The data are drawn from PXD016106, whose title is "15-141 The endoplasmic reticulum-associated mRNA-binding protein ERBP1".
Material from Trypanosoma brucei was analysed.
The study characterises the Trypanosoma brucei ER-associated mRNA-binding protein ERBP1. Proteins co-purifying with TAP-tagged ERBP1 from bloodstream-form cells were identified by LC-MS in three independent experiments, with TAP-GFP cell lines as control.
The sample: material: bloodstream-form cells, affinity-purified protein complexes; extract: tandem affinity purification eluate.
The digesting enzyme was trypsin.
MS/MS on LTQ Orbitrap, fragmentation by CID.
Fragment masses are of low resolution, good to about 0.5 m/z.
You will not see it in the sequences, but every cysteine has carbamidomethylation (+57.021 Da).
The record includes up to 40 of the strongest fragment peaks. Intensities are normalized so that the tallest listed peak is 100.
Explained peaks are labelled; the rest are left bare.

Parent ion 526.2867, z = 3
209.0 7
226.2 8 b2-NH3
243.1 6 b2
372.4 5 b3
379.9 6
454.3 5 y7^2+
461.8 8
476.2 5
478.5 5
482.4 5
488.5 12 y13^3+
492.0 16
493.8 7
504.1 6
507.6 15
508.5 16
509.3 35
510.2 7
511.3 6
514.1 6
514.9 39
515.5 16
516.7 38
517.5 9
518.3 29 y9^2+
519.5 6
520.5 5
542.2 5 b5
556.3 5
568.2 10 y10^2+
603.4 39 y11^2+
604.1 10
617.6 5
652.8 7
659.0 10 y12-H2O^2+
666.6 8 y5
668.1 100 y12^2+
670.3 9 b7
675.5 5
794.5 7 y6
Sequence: NKEAVGALQEYAKR (99%)
Elemental formula: C68H113N21O22
Precursor mass error: +0.9 ppm
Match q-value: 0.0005
From protein: Kinesin-like protein (Tb10.61.1750, Q388B7)
Species: Trypanosoma brucei
Measured neutral mass: 1575.838 Da
Stretches of unproven order: G6-A7, E10-R14